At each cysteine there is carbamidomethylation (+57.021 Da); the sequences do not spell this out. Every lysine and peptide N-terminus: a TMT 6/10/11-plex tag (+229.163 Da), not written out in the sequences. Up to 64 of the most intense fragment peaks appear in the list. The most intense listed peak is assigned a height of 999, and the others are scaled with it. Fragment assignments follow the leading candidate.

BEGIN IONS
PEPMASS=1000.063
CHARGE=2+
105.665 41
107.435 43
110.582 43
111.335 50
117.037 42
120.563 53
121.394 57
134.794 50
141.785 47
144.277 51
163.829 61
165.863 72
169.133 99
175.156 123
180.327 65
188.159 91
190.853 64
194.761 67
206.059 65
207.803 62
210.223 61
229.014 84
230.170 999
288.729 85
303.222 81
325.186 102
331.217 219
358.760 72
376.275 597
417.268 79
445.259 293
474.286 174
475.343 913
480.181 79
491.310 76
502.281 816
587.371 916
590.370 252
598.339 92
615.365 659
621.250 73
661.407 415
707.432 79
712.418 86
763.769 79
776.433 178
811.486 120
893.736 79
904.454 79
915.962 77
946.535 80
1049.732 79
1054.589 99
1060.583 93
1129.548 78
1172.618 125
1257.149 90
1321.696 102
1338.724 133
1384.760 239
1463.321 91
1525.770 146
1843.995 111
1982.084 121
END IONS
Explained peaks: 230.17 = whole tag | 587.37 = a4 | 475.34 = y2 | 502.28 = b3 | 615.37 = b4 | 376.28 = y1 | 661.41 = y4 | 445.26 = b2 | 590.37 = y3 | 1384.76 = y11 | 331.22 = b1 | 776.43 = y5 | 474.29 = a3 | 1338.72 = b11 | 811.49 = b6 | 325.19 = internal PVQ | 1321.70 = b11-NH3 | 1060.58 = y8 | 598.34 = b4-NH3 | 712.42 = b5 | 303.22 = a1 | 946.54 = y7 | 417.27 = a2
Top hit: TNGLPVQNGIDADVK, 99%
Modifications: only the fixed ones
Intensity explained: 71%
From protein: Pumilio homolog 1 (Pum1, Q80U78)
Protein positions: 279-293

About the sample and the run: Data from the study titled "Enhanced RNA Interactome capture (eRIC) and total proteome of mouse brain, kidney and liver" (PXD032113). Organism: Mus musculus. Experimental condition: strain: C57BL/6J; genotype: wild type. Protein digestion was performed with trypsin. Spectrometer: Orbitrap Fusion Lumos.